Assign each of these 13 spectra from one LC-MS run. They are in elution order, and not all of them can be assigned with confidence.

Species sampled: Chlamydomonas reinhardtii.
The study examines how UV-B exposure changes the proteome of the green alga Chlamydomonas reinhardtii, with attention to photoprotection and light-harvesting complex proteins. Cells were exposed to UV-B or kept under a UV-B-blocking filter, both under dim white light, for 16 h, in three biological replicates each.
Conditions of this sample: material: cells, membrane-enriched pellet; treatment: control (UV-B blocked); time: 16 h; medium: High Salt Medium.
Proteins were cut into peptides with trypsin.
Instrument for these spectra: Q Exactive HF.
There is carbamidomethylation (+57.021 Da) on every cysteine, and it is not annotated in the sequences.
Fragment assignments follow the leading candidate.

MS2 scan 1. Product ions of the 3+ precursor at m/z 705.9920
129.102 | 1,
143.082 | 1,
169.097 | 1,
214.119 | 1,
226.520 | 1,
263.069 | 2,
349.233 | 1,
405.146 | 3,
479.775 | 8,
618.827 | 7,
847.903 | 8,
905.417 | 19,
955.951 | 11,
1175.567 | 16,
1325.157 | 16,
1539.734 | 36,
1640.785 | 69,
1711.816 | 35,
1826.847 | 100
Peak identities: 479.775 (y7^2) | 618.827 (y9^2) | 1539.734 (y12) | 1640.785 (y13) | 1711.816 (y14) | 1826.847 (y15) | 143.082 (b2) | 405.146 (b4) | 847.903 (y14-17^2) | 905.417 (y15-17^2) | 263.069 (internal M(+15.99)D)
Best hit: AAM(+15.99)DATTSDYDREKLQER (prob. 0.90)

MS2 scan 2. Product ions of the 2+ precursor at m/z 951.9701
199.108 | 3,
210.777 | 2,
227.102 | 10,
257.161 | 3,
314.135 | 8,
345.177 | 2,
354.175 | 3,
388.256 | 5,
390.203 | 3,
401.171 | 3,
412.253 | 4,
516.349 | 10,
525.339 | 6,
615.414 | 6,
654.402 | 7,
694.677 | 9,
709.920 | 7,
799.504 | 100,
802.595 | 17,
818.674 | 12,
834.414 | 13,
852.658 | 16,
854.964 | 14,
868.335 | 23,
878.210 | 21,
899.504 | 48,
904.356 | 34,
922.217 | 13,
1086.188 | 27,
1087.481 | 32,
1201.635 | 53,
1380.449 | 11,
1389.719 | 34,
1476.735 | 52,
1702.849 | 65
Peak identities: 388.256 (y3) | 516.349 (y4) | 615.414 (y5) | 799.504 (y7) | 1201.635 (y11) | 1389.719 (y13) | 1476.735 (y14) | 1702.849 (y16) | 257.161 (y2-18) | 199.108 (internal EP-28) | 227.102 (internal EP) | 314.135 (internal PES) | 412.253 (internal PSVK) | 525.339 (internal PSVKL)
Best hit: AEPESSTSAEDPSVKLQK (prob. 0.90)

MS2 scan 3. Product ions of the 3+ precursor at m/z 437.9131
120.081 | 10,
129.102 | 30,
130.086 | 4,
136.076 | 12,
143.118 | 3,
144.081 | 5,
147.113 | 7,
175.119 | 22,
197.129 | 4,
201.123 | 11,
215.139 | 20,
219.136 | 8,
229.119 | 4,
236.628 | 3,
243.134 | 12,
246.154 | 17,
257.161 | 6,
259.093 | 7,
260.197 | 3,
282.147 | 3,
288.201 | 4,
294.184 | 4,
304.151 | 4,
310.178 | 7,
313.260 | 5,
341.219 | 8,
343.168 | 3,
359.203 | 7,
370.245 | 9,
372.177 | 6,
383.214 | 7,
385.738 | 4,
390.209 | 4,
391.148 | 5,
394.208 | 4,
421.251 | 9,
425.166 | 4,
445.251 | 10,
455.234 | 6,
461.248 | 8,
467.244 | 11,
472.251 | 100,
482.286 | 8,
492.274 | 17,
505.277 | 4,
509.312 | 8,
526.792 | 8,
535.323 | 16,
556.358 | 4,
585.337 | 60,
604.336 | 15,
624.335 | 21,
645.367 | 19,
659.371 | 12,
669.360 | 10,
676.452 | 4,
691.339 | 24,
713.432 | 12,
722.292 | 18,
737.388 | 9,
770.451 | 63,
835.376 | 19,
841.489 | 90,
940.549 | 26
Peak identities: 175.119 (y1) | 246.154 (y2) | 472.251 (y4) | 236.628 (y4^2) | 585.337 (y5) | 713.432 (y6) | 770.451 (y7) | 841.489 (y8) | 421.251 (y8^2) | 940.549 (y9) | 243.134 (b2) | 372.177 (b3) | 526.792 (y10-17^2) | 215.139 (a2) | 201.123 (internal EV-28) | 229.119 (internal EV) | 257.161 (internal AGK) | 259.093 (internal EE) | 370.245 (internal AGKL)
Best hit: LEEVAGKLPEAR (prob. 0.99)

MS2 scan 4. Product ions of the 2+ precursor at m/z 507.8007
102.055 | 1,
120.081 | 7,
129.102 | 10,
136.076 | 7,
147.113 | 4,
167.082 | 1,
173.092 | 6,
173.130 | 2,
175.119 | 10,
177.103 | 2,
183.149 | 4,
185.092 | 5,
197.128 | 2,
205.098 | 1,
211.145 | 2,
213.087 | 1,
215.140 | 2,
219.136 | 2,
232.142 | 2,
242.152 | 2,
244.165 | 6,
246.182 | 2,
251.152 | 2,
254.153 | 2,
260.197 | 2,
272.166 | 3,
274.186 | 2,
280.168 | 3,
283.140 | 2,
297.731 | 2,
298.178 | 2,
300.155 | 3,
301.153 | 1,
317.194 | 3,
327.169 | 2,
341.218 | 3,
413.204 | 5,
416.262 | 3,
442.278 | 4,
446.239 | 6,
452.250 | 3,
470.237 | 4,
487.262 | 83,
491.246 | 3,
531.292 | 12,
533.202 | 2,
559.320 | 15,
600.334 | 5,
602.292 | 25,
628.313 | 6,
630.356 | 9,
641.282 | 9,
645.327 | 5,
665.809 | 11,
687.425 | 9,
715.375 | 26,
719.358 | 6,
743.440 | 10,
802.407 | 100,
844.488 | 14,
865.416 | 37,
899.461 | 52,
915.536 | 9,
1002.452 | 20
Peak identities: 175.119 (y1) | 274.186 (y2) | 531.292 (y4) | 630.356 (y5) | 743.440 (y6) | 844.488 (y7) | 915.536 (y8) | 254.153 (b3-18) | 244.165 (a3) | 102.055 (imm E)
Best hit: VATLVEQVR (prob. 0.90)

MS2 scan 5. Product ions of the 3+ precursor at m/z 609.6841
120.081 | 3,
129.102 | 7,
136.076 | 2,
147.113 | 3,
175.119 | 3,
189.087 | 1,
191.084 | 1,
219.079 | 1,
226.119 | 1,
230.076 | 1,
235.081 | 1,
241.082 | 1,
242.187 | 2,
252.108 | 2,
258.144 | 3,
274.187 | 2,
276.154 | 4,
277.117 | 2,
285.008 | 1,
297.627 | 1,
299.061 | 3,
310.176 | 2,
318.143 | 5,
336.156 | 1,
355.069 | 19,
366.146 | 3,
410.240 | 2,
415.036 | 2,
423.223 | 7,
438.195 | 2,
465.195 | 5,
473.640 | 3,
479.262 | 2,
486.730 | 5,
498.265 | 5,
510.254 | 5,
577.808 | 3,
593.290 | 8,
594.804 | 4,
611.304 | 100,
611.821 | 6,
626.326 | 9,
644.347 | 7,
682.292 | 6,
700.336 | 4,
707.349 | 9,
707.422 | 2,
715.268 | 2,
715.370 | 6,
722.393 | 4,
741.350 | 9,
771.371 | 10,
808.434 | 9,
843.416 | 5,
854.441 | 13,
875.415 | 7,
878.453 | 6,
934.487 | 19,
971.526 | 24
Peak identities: 147.113 (y1) | 310.176 (y2) | 934.487 (y8) | 644.347 (y12^2) | 242.187 (b2) | 129.102 (y1-18) | 136.076 (imm Y)
Best hit: LKLANPGAKPGIEVEYK (prob. 0.90)

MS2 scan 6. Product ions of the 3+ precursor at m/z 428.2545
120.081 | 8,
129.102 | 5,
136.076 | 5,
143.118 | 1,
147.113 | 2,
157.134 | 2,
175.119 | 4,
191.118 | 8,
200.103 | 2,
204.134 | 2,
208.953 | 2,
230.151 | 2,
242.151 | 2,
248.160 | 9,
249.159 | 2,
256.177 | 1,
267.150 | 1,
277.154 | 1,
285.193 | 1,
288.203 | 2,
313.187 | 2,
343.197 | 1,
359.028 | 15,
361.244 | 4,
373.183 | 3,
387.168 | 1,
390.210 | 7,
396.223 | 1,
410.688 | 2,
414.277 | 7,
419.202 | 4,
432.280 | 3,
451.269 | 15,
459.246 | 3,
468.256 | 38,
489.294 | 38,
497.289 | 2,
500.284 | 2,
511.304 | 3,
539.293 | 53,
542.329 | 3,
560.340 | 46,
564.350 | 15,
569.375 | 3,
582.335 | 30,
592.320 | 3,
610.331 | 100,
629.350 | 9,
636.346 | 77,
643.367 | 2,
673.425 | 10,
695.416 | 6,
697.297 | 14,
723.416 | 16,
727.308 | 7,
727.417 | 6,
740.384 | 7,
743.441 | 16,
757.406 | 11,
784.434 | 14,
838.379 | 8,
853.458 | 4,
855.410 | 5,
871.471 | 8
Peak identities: 147.113 (y1) | 248.160 (y2) | 361.244 (y3) | 432.280 (y4) | 560.340 (y6) | 673.425 (y7) | 343.197 (y11^3) | 256.177 (b2) | 468.256 (b4) | 539.293 (b5) | 610.331 (b6) | 723.416 (b7) | 129.102 (y1-18) | 230.151 (y2-18) | 542.329 (y6-18) | 120.081 (b2-17^2) | 592.320 (b6-18) | 582.335 (a6) | 695.416 (a7) | 200.103 (internal AGA) | 242.151 (internal LAG) | 313.187 (internal ALAG)
Best hit: RVPDAALAGALTK (prob. 0.99)

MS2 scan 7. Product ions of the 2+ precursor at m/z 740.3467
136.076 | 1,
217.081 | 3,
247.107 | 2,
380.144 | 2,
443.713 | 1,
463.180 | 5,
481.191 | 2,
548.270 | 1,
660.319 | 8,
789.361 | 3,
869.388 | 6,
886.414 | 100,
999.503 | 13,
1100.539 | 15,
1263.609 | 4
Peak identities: 660.319 (y5) | 789.361 (y6) | 886.414 (y7) | 443.713 (y7^2) | 999.503 (y8) | 1100.539 (y9) | 1263.609 (y10) | 217.081 (b2) | 380.144 (b3) | 481.191 (b4) | 869.388 (y7-17) | 463.180 (b4-18) | 136.076 (imm Y)
Best hit: SEYTLPEGNQWR (prob. 0.99)

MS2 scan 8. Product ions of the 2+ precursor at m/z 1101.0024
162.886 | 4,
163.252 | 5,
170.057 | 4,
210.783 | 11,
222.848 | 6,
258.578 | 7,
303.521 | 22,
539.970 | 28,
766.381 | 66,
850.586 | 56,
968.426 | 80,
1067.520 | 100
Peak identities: 766.381 (y7) | 968.426 (y9) | 1067.520 (y10)
Best hit: GTPGGSWTSM(+15.99)GVVSDGSYGVQR (prob. 0.60)

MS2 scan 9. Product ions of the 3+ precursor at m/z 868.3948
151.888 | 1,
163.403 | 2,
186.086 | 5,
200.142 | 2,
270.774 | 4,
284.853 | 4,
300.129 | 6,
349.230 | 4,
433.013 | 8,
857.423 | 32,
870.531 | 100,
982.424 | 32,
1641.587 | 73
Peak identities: 857.423 (y6) | 186.086 (b2) | 300.129 (b3)
Best hit: GQNLVECPNCKADM(+15.99)IFDEYKR (prob. 0.60)

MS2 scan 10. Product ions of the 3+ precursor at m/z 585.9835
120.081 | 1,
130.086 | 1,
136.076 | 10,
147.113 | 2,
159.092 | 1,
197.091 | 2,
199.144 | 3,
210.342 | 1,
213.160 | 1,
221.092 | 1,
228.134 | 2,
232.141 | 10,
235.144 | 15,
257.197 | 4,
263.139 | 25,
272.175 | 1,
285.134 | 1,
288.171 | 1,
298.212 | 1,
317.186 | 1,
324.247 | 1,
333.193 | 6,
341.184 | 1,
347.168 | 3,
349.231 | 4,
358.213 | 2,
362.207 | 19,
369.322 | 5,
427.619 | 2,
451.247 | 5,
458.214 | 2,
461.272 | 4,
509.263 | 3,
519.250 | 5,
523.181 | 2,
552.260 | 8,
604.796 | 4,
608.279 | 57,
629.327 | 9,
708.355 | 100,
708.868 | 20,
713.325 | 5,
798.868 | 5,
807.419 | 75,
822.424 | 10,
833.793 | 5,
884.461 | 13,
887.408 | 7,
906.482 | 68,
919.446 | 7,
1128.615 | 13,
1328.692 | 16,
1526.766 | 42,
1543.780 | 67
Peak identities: 347.168 (y3) | 358.213 (y6^2) | 451.247 (y8^2) | 1128.615 (y10) | 629.327 (y11^2) | 1328.692 (y12) | 708.355 (y13^2) | 1543.780 (y14) | 213.160 (b2) | 884.461 (y8-17) | 1526.766 (y14-17)
Best hit: IVQSAENLGEVLRGDR (prob. 0.98)

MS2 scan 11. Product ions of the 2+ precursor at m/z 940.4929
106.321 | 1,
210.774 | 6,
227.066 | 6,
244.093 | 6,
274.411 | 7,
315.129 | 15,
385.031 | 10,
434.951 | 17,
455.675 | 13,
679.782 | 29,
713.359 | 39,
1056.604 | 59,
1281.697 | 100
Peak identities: 1056.604 (y10) | 1281.697 (y12) | 244.093 (b2) | 315.129 (b3) | 227.066 (b2-17)
Best hit: DQAAAAAPQPELLDVSGVK (prob. 0.60)

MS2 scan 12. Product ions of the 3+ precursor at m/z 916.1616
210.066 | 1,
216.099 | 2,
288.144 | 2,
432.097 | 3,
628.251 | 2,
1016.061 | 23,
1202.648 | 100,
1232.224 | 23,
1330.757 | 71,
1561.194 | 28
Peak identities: 1202.648 (y12) | 1330.757 (y13) | 1016.061 (y21^2) | 216.099 (b3)
Best hit: AGSASGTAIGAASTVTIKPTFVSAVATGPR (prob. 0.60)

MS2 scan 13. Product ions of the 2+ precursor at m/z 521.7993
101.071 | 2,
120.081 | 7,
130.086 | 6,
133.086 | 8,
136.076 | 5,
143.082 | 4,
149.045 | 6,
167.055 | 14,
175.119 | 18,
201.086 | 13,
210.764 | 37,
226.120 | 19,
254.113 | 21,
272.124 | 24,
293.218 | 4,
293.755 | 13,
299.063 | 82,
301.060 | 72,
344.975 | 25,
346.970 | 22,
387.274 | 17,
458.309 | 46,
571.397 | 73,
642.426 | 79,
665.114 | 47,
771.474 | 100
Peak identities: 175.119 (y1) | 387.274 (y3) | 458.309 (y4) | 571.397 (y5) | 642.426 (y6) | 771.474 (y7) | 201.086 (b2) | 272.124 (b3) | 254.113 (b3-18)
Best hit: (+42.01)-ASAEALAVLR (prob. 0.99)